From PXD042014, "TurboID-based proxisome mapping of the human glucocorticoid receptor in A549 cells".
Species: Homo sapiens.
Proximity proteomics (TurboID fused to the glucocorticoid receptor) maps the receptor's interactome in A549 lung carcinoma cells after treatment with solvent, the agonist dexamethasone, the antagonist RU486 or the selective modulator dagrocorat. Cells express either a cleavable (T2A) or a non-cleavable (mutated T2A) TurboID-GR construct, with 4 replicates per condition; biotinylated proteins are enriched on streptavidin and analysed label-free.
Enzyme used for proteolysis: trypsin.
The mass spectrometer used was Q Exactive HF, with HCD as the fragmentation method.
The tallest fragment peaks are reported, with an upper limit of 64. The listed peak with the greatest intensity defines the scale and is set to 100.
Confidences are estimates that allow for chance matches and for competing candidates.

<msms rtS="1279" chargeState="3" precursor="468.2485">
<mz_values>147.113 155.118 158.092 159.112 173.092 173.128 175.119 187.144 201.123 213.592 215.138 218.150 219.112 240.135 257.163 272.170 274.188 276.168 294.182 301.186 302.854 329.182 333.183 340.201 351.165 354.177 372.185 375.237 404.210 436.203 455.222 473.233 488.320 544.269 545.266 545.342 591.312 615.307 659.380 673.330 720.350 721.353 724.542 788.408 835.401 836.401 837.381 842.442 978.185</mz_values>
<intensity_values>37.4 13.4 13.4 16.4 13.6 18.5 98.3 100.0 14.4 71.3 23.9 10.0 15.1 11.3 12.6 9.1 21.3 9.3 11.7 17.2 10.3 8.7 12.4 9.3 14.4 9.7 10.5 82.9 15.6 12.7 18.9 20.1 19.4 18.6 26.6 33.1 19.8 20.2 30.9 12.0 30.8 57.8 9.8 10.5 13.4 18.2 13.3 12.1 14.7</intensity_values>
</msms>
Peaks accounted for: {"175.119": "y1 +R", "274.188": "y2 +V", "375.237": "y3 +T", "488.320": "y4 +L", "545.342": "y5 +G", "659.380": "y6 +N", "372.185": "b3 +KEN", "473.233": "b4 +T", "544.269": "b5 +A", "615.307": "b6 +A", "158.092": "y1-NH3", "257.163": "y2-NH3", "842.442": "y8-NH3", "240.135": "b2-H2O", "354.177": "b3-H2O", "455.222": "b4-H2O"}
Candidates:
#1 KENTAAENGLTVR - 99%
Mods: none | Monoisotopic mass: 1401.7212 Da | Source protein: General transcription factor 3C polypeptide 1 (GTF3C1, Q12789) | Location: 1143-1155 | Organism: Homo sapiens